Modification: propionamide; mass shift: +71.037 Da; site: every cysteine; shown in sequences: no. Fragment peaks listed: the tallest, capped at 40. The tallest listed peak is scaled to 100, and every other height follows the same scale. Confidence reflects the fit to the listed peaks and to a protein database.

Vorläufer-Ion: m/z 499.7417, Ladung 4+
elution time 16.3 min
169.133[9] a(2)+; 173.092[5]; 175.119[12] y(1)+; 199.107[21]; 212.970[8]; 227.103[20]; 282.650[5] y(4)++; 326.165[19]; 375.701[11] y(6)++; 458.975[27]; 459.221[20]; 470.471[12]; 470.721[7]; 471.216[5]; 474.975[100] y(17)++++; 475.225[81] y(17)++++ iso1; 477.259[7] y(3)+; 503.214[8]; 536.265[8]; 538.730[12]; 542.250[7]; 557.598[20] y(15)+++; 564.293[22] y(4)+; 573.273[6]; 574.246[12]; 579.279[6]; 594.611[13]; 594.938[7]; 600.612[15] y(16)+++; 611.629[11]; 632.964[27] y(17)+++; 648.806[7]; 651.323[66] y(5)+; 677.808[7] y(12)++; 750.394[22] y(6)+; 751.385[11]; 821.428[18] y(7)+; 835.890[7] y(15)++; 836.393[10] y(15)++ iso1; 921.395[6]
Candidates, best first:
#1 VPESTKAEM(ox)DAAVSSCKR [0.99]
Formula: C80H138N24O31S2
Precursor error: -1.2 ppm
Backbone bonds with an ion: 10 of 17
Protein: Methylmalonate-semialdehyde/malonate-semialdehyde dehydrogenase [acylating], mitochondrial (ALDH6A1, Q07536)
Precursor neutral mass: 1994.938 Da
Stretches of unproven order: S4-K6, A7-A11, C16-K17

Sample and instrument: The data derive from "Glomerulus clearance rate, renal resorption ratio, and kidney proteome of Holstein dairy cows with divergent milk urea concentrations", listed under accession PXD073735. Derived from Bos taurus. The sample: strain: German Holstein; material: kidney cortex and medulla; medium: total mixed ration, 15% crude protein. The enzyme used for digestion was trypsin. Mass spectrometer used: Q Exactive HF.